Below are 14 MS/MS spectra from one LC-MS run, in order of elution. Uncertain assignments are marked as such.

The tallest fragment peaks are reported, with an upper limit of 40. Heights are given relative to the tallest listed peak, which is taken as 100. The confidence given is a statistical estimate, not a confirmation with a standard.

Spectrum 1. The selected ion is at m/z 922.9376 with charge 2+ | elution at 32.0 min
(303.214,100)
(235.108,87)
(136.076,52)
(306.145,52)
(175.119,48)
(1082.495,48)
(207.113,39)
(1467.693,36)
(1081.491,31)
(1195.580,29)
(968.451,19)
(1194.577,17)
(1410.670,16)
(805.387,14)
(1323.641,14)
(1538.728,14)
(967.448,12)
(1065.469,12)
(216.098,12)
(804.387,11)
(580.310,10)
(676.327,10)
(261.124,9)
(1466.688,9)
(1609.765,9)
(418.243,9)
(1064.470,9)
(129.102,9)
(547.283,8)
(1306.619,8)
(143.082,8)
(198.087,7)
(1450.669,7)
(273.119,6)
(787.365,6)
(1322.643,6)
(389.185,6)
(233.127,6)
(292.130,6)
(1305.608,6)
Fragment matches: y1 +R (175.119), y2 +K (303.214), y3 +D (418.243), y4 +E (547.283), y5 +E (676.327), y6 +Q (804.387), y7 +Y (967.448), y8 +N (1081.491), y9 +I (1194.577), y11 +SQ(+0.98) (1410.670), y12 +G (1467.693), y13 +A (1538.728), y14 +A (1609.765), y14^2 (805.387), b2 +YA (235.108), b3 +A (306.145), y6-NH3 (787.365), y8-NH3 (1064.470), y10-H2O (1305.608), y12-NH3 (1450.669), a2 (207.113), int. AA (143.082), int. AGS-H2O (198.087), int. AGS (216.098), int. YQ (292.130), immonium Y (136.076), y7 M+1 (968.451), y8-NH3 M+1 (1065.469), y8 M+1 (1082.495), y9 M+1 (1195.580), y10-H2O M+1 (1306.619)
Call: YAAAGSQ(+0.98)INYQEEDKR at M+1 [weak, 60%] / YAAAGSQINYQEEDKR at M+2 [very weak, 30%]
The 1 Da shift has two readings: isotope or deamidation.
Precursor neutral mass: 1843.861 Da (M+1 peak)

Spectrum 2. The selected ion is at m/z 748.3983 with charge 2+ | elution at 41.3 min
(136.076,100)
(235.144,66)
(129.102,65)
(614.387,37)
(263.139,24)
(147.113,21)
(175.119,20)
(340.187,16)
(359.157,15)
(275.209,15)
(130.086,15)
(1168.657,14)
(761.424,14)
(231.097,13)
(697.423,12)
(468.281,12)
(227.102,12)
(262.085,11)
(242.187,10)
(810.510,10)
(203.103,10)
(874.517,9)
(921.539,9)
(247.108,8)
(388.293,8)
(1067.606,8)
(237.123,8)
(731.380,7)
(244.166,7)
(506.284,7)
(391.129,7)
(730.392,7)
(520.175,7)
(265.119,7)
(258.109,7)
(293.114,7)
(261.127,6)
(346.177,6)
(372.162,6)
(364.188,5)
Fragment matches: y1 +K (147.113), y2 +K (275.209), y3 +L (388.293), y5 +PE (614.387), y6 +M(+15.99) (761.424), y7 +I (874.517), b2 +VY (263.139), b3 +T (364.188), y1-H2O (129.102), y1-NH3 (130.086), y6-CH4SO (697.423), y7-CH4SO (810.510), y9-CH4SO (1067.606), y10-CH4SO (1168.657), b3-H2O (346.177), a2 (235.144), int. TE-CO (203.103), int. PE (227.102), int. TE (231.097), int. YT-CO (237.123), int. LK (242.187), int. YT-H2O (247.108), int. EQ (258.109), int. IM(+15.99) (261.127), int. YT (265.119), int. PEL (340.187), int. TEQ (359.157), int. PELK (468.281), immonium Y (136.076)
Call: VYTEQIM(+15.99)PELKK at M+1 [very strong, 99%]
PTMs: oxidation on M7 | Formula: C67H111N15O21S | Precursor neutral mass: 1494.782 Da (M+1 peak)

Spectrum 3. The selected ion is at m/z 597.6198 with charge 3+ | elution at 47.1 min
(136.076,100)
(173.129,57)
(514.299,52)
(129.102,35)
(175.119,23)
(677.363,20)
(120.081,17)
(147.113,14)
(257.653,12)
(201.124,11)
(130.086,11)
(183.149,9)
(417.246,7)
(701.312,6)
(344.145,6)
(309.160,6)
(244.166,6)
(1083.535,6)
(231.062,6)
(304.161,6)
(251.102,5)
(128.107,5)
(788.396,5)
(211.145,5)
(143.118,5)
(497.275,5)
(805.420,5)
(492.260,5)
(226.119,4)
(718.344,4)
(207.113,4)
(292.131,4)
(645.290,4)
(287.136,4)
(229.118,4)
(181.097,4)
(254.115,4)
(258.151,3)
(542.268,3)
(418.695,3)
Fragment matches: y1 +K (147.113), y4 +GC(+57.02)K (492.260), y9 (1083.535), y9^2 (542.268), b2 +SI (201.124), y1-H2O (129.102), y1-NH3 (130.086), a2 (173.129), int. ID (229.118), int. DD (231.062), int. YS (251.102), int. IDD (344.145), immonium F (120.081), immonium Y (136.076)
Call: SIDDLYSFDNKGC(+57.02)KK at M+1 [weak, 60%] / something else [weak, 40%]
Precursor neutral mass: 1789.838 Da (M+1 peak)

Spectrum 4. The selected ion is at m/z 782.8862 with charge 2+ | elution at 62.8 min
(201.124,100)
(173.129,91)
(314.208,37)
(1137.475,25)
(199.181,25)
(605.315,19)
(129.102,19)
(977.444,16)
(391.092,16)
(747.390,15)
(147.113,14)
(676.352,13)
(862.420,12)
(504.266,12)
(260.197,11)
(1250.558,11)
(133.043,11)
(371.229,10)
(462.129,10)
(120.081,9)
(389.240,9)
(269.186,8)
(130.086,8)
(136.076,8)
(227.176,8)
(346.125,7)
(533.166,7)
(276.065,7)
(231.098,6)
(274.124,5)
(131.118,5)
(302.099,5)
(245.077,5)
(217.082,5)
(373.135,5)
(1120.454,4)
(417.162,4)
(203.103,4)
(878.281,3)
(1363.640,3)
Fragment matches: y1 +K (147.113), y2 +L (260.197), y3 +E (389.240), y4 +D (504.266), y5 +T (605.315), y6 +A (676.352), y7 +A (747.390), y8 +D (862.420), y9 +D (977.444), y10 +C(+57.02) (1137.475), y11 +I (1250.558), y12 +I (1363.640), b2 +SI (201.124), b3 +I (314.208), y1-H2O (129.102), y1-NH3 (130.086), y3-H2O (371.229), y10-NH3 (1120.454), a2 (173.129), int. II-CO (199.181), int. TD (217.082), int. II (227.176), int. DE (245.077), int. IC(+57.02) (274.124), int. C(+57.02)D (276.065), int. DDA (302.099), int. TDE (346.125), int. DDAA (373.135), int. C(+57.02)DD (391.092), int. ATDE (417.162), int. C(+57.02)DDA (462.129), immonium C(cam) (133.043)
Call: SIIIC(+57.02)DDAATDELK at M+1 [very strong, 99%]
PTMs: carbamidomethylation on C5 | Formula: C65H110N16O26S | Precursor neutral mass: 1563.758 Da (M+1 peak)

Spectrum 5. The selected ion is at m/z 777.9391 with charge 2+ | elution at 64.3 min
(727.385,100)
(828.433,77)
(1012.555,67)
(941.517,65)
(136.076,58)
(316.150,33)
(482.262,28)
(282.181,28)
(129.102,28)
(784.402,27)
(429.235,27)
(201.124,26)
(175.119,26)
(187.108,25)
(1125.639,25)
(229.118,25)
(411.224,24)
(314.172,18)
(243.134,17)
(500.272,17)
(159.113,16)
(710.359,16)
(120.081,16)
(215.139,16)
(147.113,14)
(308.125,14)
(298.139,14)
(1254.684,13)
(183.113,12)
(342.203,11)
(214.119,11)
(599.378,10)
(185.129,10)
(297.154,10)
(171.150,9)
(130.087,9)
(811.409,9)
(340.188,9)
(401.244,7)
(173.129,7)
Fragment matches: y1 +R (175.119), y6 (727.385), y7 +T (828.433), y8 +I (941.517), y9 +A (1012.555), y10 +L (1125.639), y11 +E (1254.684), b2 +IS (201.124), b4 +VE (429.235), y6-NH3 (710.359), y7-NH3 (811.409), b2-H2O (183.113), b3-H2O (282.181), b4-H2O (411.224), a2 (173.129), int. SV-CO (159.113), int. LA (185.129), int. SV (187.108), int. IT (215.139), int. VE (229.118), int. EL (243.134), int. PAQ (297.154), int. SVE-H2O (298.139), int. ELA (314.172), int. SVE (316.150), int. VEL (342.203)
Call: ISVELAITPAQQQR at M+1 [very strong, 99%]
PTMs: none | Formula: C67H116N20O22 | Precursor neutral mass: 1553.864 Da (M+1 peak)

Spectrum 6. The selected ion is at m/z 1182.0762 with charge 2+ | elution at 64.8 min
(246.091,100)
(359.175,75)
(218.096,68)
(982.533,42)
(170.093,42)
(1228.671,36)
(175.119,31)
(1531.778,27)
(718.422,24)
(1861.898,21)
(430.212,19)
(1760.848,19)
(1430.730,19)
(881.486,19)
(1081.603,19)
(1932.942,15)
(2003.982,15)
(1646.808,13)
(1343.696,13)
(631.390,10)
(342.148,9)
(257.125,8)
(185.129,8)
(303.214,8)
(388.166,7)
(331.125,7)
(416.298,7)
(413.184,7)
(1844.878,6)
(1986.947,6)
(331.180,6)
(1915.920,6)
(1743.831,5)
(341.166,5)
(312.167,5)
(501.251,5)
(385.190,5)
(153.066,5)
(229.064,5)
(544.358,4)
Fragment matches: y1 +R (175.119), y2 +K (303.214), y3 +L (416.298), y4 +Q (544.358), y5 +S (631.390), y6 +S (718.422), y7 +Y (881.486), y8 +T (982.533), y9 +V (1081.603), y10 +F (1228.671), y11 +D (1343.696), y12 +S (1430.730), y13 +T (1531.778), y14 +D (1646.808), y15 +N (1760.848), y16 +T (1861.898), y17 +A (1932.942), y18 +A (2003.982), b2 +NM (246.091), b3 +I (359.175), b4 +A (430.212), b5 +A (501.251), y15-NH3 (1743.831), y16-NH3 (1844.878), y17-NH3 (1915.920), y18-NH3 (1986.947), b2-NH3 (229.064), b3-H2O (341.166), b3-NH3 (342.148), b4-NH3 (413.184), a2 (218.096), a3 (331.180), int. IA (185.129), int. TND (331.125)
Call: NMIAATNDTSDFVTYSSQLKR at M+1 [very strong, 99%]
PTMs: none | Formula: C100H160N28O36S | Precursor neutral mass: 2362.138 Da (M+1 peak)

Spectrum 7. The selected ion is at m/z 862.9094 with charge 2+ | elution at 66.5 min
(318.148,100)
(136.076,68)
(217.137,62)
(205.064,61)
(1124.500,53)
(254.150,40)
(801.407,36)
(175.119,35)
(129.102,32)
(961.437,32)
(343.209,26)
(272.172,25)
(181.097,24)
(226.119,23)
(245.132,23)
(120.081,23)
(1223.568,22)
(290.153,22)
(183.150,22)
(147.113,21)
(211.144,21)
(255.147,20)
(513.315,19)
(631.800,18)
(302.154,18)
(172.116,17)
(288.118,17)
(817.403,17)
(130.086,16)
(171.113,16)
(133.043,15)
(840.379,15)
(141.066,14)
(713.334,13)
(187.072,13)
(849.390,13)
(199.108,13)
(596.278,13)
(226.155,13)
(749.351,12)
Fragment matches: y1 +K (147.113), y9 (817.403), b2 +ML (245.132), b3 +G (302.154), y1-H2O (129.102), y1-NH3 (130.086), a2 (217.137)
Call: MLGETMLEGGDAAEVAK at M+3 [weak, 50%] / something else [weak, 50%]
Precursor neutral mass: 1723.804 Da (M+3 peak)

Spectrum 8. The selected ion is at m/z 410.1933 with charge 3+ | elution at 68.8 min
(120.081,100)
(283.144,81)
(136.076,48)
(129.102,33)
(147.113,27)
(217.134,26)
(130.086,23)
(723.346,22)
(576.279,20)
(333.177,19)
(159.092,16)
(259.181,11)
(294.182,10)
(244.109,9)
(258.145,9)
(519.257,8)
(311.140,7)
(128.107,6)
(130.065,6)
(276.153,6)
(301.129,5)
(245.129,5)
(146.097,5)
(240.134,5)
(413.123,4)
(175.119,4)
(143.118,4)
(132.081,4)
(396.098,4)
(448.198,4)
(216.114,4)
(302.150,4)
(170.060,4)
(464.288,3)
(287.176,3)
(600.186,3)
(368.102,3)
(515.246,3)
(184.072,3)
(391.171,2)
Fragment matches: y1 +K (147.113), y2 +F (294.182), y4 +GI (464.288), b3 +C(+57.02)DH (413.123), y1-H2O (129.102), y1-NH3 (130.086), immonium F (120.081)
Call: C(+57.02)DHFGFGIFK at M+1 [moderate, 75%] / something else [very weak, 25%]
Precursor neutral mass: 1227.558 Da (M+1 peak)

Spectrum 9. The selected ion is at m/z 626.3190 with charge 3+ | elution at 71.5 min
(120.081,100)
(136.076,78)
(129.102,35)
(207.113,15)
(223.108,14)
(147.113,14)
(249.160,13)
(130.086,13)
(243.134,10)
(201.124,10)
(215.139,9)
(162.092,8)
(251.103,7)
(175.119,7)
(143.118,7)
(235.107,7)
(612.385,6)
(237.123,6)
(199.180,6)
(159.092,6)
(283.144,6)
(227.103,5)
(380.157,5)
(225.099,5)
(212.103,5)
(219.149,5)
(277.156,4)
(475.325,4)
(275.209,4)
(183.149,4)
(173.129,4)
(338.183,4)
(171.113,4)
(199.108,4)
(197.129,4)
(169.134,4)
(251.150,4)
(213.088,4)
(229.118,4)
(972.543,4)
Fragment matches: y1 +K (147.113), y2 +K (275.209), y4 +SL (475.325), y5 +H (612.385), b2 +FS (235.107), y1-H2O (129.102), y1-NH3 (130.086), b3-H2O (380.157), a2 (207.113), int. SL-CO (173.129), int. SL (201.124), int. LE-CO (215.139), int. SY-CO (223.108), int. HS (225.099), int. LE (243.134), int. YL-CO (249.160), int. SY (251.103), int. LH (251.150), int. YL (277.156), int. LHS (338.183), immonium F (120.081), immonium Y (136.076)
Call: FSYLETYDMLHSLKK at M+2 [moderate, 80%] / something else [very weak, 20%]
Precursor neutral mass: 1875.935 Da (M+2 peak)

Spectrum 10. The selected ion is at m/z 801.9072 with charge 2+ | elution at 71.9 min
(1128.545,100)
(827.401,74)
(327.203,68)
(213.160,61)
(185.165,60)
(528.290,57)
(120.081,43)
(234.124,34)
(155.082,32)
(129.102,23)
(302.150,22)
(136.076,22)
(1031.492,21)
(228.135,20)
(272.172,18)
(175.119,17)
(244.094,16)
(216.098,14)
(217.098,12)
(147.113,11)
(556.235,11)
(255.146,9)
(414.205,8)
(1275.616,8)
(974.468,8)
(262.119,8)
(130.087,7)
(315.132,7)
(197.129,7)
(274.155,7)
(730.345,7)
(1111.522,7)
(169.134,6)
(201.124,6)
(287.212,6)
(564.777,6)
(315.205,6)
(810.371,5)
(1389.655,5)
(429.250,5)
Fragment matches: y1 +R (175.119), y2 +P (272.172), y4 +QQ (528.290), y6 +SD (730.345), y7 +P (827.401), y7^2 (414.205), y8 +F (974.468), y9 +G (1031.492), y10 +P (1128.545), y10^2 (564.777), y11 +F (1275.616), y12 +N (1389.655), b2 +VI (213.160), b3 +N (327.203), y2-NH3 (255.146), y7-NH3 (810.371), y10-NH3 (1111.522), a2 (185.165), int. PG (155.082), int. DQ-CO (216.098), int. IN (228.135), int. NF-CO (234.124), int. DQ (244.094), int. NF (262.119), int. FPG (302.150), int. PSDQQ (556.235), immonium F (120.081)
Call: VINFPGFPSDQQPR at M+1 [very strong, 99%]
PTMs: none | Formula: C73H108N20O21 | Precursor neutral mass: 1601.800 Da (M+1 peak)

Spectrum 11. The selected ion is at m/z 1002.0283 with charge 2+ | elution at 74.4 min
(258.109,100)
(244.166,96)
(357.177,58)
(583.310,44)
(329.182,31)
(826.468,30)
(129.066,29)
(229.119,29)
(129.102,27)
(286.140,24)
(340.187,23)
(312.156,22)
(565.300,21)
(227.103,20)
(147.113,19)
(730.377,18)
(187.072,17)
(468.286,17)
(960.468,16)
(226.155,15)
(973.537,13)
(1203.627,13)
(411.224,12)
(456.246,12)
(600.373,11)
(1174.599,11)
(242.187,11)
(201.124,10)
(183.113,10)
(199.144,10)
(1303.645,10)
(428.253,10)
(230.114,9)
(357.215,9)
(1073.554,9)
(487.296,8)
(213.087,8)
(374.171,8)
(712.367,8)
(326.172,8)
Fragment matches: y1 +K (147.113), y2 +P (244.166), y5 +LKD (600.373), y7 +PE (826.468), y8 +F (973.537), y10 +TE (1203.627), b2 +AG (129.066), b3 +E (258.109), b4 +V (357.177), b5 +V (456.246), y1-H2O (129.102), y2-H2O (226.155), a3 (230.114), a4 (329.182), a5 (428.253), int. GE (187.072), int. VV (199.144), int. EV-CO (201.124), int. DP (213.087), int. PE (227.103), int. EV (229.119), int. LK (242.187), int. GEV (286.140), int. PEL (340.187), int. LKD (357.215), int. EFP (374.171), int. PELK (468.286), int. PELKD (583.310)
Call: AGEVVETLTEFPELKDPK at M+1 [very strong, 99%]
PTMs: none | Formula: C90H144N20O31 | Precursor neutral mass: 2002.042 Da (M+1 peak)

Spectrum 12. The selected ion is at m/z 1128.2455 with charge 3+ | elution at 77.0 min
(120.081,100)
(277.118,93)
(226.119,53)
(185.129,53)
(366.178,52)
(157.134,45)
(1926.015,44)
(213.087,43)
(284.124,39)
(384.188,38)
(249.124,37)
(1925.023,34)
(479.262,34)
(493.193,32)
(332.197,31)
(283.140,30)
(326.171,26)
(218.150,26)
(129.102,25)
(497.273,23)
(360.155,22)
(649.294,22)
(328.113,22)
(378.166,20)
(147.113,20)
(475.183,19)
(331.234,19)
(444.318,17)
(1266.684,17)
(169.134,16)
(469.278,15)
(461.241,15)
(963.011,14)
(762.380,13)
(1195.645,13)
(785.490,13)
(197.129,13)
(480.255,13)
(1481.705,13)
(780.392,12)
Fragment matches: y1 +K (147.113), y2 +A (218.150), y3 +I (331.234), y4 +I (444.318), y8 (785.490), y12 (1195.645), y13 +A (1266.684), y19 (1925.023), y19^2 (963.011), b2 +AI (185.129), b3 +F (332.197), b4 +E (461.241), y1-H2O (129.102), a2 (157.134), int. PQG (283.140), int. PDA (284.124), int. PVE (326.171), int. DPD (328.113), int. FET-H2O (360.155), int. FET (378.166), int. PQGT (384.188), int. FETD (493.193), int. PQGTI (497.273), immonium F (120.081), y19 M+1 (1926.015)
Call: AIFETDPDAPQGTIPVEFSVASGHEGNGIIIAK at M+2 [strong, 90%]
PTMs: none | Formula: C151H234N38O50 | Precursor neutral mass: 3381.715 Da (M+2 peak)

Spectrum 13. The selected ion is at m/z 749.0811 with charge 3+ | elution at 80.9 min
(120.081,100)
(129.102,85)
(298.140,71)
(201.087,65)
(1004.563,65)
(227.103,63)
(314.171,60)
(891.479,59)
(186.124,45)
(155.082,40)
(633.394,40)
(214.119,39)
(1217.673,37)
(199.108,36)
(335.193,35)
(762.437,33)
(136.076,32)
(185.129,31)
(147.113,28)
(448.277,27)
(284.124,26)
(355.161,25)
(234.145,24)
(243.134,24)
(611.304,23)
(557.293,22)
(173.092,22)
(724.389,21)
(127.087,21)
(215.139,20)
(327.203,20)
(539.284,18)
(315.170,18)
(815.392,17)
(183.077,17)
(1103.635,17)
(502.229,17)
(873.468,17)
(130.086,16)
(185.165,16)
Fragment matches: y1 +K (147.113), y2 +S (234.145), y3 +T (335.193), y4 +I (448.277), y6 +GK (633.394), y7 +E (762.437), y8 +E (891.479), y9 +I (1004.563), y10 +V (1103.635), y11 +N (1217.673), b5 (502.229), b8 +IAE (815.392), y1-H2O (129.102), y1-NH3 (130.086), y8-H2O (873.468), int. GPE (284.124), int. PEA (298.140), int. EAI (314.171), int. LVN (327.203), int. GPEA (355.161), int. PEAIAE (611.304), immonium F (120.081)
Call: FGPEAIAELVNVIEEGKITSK at M+1 [very strong, 99%]
PTMs: none | Formula: C101H166N24O33 | Precursor neutral mass: 2244.221 Da (M+1 peak)

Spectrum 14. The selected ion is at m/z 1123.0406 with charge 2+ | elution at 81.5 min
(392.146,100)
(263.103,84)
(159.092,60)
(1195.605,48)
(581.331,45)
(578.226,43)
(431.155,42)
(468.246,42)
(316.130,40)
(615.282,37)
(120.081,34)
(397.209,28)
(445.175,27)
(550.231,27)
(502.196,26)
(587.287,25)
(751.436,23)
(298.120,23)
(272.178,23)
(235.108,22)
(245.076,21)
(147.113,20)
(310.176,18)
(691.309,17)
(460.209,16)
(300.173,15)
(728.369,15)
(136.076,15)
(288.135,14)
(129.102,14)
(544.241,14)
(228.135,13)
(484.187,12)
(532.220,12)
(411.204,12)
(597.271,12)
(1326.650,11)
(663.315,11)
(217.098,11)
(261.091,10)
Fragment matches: y1 +K (147.113), y2 +Y (310.176), y3 +S (397.209), y4 +A (468.246), y5 +I (581.331), y7 +GI (751.436), y11 (1195.605), y12 +M (1326.650), b2 +FD (263.103), b3 +E (392.146), b4 +W (578.226), b5 +I (691.309), y1-H2O (129.102), a2 (235.108), a4 (550.231), a5 (663.315), int. LN (228.135), int. DE (245.076), int. ME (261.091), int. WI-CO (272.178), int. EW-CO (288.135), int. EW-H2O (298.120), int. WI (300.173), int. EW (316.130), int. DEW (431.155), int. PSME (445.175), int. PSMEG (502.196), int. DEWI (544.241), int. PSMEGI (615.282), immonium F (120.081), immonium Y (136.076), immonium W (159.092)
Call: FDEWILNMPSMEGIIASYK at M+1 [very strong, 98%]
PTMs: none | Formula: C103H154N22O30S2 | Precursor neutral mass: 2244.067 Da (M+1 peak)

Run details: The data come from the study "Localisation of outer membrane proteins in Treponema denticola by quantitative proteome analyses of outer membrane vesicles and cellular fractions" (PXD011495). The analysed material came from Treponema denticola ATCC 35405. Label-free proteomics of Treponema denticola outer membrane vesicles and cellular fractions to localise outer membrane proteins and lipoproteins. Whole cell samples are compared with other fractions across replicates. Experimental condition: strain: ATCC 35405. Cleaved with trypsin. Acquired on Q Exactive with HCD.